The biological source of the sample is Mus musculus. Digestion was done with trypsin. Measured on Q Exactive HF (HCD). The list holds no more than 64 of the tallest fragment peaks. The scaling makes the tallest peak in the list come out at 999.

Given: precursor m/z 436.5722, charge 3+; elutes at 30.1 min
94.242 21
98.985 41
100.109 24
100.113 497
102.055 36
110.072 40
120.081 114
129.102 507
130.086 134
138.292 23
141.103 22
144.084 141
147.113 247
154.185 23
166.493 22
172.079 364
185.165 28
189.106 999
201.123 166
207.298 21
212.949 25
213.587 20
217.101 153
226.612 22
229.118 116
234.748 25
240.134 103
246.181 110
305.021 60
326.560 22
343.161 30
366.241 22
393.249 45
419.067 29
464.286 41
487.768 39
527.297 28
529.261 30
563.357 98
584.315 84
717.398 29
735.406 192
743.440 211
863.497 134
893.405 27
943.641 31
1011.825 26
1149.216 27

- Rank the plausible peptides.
  CLVEKGDVAFVK
P(correct): 0.99

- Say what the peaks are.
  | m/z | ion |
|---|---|
| 102.06 | imm(E) |
| 120.08 | imm(F) |
| 129.10 | y1-H2O |
| 130.09 | y1-NH3 |
| 147.11 | y1 |
| 189.11 | a2 |
| 201.12 | int VE-CO |
| 217.10 | b2 |
| 229.12 | int VE |
| 246.18 | y2 |
| 343.16 | int GDVA |
| 393.25 | y3 |
| 464.29 | y4 |
| 487.77 | y9-H2O 2+ |
| 563.36 | y5 |
| 717.40 | y7-H2O |
| 735.41 | y7 |
| 863.50 | y8 |

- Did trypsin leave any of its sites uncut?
  1, namely after K5.

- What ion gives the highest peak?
  The ion a2 gives the peak at m/z 189.106; it corresponds to the first 2 residues (CL), charge 1+, minus CO.

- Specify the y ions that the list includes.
  y1, y2, y3, y4, y5, y7 and y8.

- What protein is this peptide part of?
  Serotransferrin (Tf, Q921I1), residues 543 to 554; the same sequence is also encoded elsewhere (other genes: 2).